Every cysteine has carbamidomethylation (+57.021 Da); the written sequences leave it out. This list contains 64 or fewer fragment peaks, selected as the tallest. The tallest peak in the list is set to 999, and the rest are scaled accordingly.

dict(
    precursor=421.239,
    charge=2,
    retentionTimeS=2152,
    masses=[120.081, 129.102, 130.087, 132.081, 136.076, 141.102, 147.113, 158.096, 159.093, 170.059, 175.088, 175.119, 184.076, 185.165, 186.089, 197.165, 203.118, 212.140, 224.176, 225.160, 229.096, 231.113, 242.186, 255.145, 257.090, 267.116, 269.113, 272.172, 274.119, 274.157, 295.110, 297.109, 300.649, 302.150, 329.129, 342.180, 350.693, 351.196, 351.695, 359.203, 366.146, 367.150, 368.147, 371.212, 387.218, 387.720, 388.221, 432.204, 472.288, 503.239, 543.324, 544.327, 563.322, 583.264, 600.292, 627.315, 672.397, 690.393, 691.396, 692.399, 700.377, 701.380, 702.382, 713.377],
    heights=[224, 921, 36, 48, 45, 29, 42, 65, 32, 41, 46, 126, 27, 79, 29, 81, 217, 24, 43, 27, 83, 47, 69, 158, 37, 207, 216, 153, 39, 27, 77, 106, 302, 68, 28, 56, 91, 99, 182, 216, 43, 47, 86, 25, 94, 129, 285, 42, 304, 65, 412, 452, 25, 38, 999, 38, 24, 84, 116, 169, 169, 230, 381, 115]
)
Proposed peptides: {"KLPACPR": "99%"}
Modifications: only the fixed ones
Chemical formula: C36H64N12O9S
Calculated mass: 840.4640 Da
Bond coverage: 6 of 6
Source protein: Complement component c3-1 (C3, F8R8R0)
Location: 764-770
Taxon: Dicentrarchus labrax
Measured neutral mass: 840.463 Da
Identified fragments:
- y1, 175.119
- b2-H2O, 224.176
- b2-NH3, 225.160
- b2, 242.186
- y2-NH3, 255.145
- y2, 272.172
- y5 2+, 300.649
- internal PAC, 329.129
- y3, 432.204
- y4, 503.239
- y5-NH3, 583.264
- y5, 600.292
- y6, 713.377

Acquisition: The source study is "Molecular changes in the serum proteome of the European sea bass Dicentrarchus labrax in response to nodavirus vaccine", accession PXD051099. Species sampled: Dicentrarchus labrax. Sample details: material: blood serum. The peptides result from digestion with trypsin. Instrument: Orbitrap Exploris 480.